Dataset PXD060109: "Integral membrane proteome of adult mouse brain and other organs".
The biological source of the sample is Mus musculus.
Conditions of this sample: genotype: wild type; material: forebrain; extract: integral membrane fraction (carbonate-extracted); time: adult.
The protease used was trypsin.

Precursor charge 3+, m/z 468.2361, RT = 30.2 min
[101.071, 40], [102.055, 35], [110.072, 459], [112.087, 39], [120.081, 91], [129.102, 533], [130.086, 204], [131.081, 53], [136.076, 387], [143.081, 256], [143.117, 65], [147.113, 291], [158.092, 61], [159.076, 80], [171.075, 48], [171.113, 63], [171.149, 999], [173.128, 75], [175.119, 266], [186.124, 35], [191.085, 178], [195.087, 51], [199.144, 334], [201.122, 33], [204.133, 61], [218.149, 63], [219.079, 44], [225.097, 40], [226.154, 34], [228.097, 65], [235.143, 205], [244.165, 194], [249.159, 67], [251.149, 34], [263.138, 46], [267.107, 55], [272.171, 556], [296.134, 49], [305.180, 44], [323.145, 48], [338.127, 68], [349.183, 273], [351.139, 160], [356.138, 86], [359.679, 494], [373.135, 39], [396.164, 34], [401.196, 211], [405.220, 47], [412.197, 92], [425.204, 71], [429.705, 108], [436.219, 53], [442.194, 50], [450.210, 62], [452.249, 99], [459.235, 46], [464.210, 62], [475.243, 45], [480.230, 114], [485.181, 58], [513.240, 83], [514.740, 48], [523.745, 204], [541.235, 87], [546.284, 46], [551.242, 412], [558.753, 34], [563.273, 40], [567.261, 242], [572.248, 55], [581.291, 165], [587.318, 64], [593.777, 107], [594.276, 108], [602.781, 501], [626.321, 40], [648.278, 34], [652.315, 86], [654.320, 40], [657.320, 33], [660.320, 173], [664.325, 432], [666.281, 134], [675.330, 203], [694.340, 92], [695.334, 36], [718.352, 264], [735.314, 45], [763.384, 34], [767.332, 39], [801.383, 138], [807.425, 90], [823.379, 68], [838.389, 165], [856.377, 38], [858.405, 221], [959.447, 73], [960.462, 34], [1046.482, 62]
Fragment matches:
175.12 y1 +R
349.18 y3 +SS
464.21 y4 +D
551.24 y5 +S
664.33 y6 +L
801.38 y7 +H
401.20 y7++
858.41 y8 +G
429.71 y8++
959.45 y9 +T
480.23 y9++
1046.48 y10 +S
523.75 y10++
567.26 y11++ +S
602.78 y12++ +A
652.32 y13++ +V
199.14 b2 +VV
158.09 y1-NH3
514.74 y10-H2O++
558.75 y11-NH3++
593.78 y12-H2O++
171.15 a2
131.08 int(AS-CO)
143.12 int(VA-CO)
159.08 int(AS)
171.11 int(VA)
173.13 int(LS-CO)
195.09 int(GH)
201.12 int(LS)
251.15 int(HL)
296.13 int(TGH)
110.07 imm H
112.09 imm R-NH3
594.28 y12-H2O++ isotope
Interpretation: VVASSTGHLSDSSR
Reliability: very high, 99%
Modified residues: none; Elemental formula: C56H95N19O23; Theoretical neutral mass: 1401.6848 Da; Precursor mass error: +1.2 ppm; Explained intensity: 46%; Bonds covered: 12 of 13